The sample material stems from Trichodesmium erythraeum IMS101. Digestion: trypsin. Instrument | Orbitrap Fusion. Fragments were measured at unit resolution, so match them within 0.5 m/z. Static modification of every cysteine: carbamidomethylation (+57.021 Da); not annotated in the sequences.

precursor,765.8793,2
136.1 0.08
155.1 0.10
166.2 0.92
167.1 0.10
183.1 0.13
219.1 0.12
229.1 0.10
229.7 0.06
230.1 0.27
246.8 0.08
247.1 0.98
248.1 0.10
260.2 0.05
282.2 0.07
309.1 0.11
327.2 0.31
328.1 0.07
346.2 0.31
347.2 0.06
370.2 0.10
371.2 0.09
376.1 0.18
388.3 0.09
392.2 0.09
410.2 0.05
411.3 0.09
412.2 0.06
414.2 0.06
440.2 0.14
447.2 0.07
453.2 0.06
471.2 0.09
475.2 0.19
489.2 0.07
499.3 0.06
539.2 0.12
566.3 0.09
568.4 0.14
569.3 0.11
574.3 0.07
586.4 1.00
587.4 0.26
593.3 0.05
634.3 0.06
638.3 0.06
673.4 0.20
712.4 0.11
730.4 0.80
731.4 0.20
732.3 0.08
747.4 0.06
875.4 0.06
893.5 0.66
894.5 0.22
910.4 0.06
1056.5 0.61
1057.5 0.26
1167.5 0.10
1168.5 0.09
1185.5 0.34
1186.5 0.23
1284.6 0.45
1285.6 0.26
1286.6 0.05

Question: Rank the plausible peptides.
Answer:
  VM(ox)VEYYGSPTQLK - very strong

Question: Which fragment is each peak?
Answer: 586.4 (y_5) | 247.1 (b_2) | 730.4 (y_7) | 893.5 (y_8) | 1056.5 (y_9) | 1284.6 (y_11) | 1185.5 (y_10) | 346.2 (b_3) | 230.1 (b_2-NH3) | 1057.5 (y_9 M+1) | 587.4 (y_5 M+1) | 1285.6 (y_11 M+1) | 1186.5 (y_10 M+1) | 894.5 (y_8 M+1) | 673.4 (y_6) | 731.4 (y_7 M+1) | 475.2 (b_4) | 568.4 (y_5-H2O) | 219.1 (a_2) | 712.4 (y_7-H2O) | 1167.5 (y_10-H2O) | 229.1 (b_2-H2O) | 370.2 (y_3-H2O) | 388.3 (y_3) | 471.2 (y_4-H2O) | 136.1 (imm Y) | 489.2 (y_4) | 875.4 (y_8-H2O) | 638.3 (b_5) | 260.2 (y_2) | 593.3 (y_10++)

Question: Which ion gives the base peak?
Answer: At m/z 586.4: y_5, corresponding to the last 5 residues (PTQLK), charge 1+.